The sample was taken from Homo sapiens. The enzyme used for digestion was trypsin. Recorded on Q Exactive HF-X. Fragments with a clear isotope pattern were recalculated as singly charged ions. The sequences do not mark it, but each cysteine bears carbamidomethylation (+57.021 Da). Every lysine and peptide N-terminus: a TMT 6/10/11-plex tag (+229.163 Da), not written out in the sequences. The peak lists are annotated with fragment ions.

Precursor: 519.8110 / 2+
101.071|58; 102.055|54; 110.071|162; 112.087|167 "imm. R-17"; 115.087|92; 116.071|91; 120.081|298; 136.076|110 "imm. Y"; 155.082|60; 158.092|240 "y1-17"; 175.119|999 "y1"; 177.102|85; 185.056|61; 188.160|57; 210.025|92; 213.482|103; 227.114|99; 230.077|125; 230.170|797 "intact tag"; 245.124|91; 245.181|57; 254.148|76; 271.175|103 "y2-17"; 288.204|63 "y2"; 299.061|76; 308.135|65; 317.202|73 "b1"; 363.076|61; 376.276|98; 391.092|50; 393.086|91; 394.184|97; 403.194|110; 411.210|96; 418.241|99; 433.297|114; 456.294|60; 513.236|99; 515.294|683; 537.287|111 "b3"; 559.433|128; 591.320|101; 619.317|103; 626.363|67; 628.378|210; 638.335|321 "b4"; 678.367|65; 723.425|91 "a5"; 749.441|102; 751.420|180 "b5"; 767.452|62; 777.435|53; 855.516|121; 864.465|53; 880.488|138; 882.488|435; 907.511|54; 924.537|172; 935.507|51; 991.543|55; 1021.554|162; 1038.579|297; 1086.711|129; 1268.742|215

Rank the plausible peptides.
SGYTLIR
Confidence: 0.95
Alternative assignments: none found

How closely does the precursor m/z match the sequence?
Referenced to the computed m/z of 519.8109, the error is +0.2 ppm.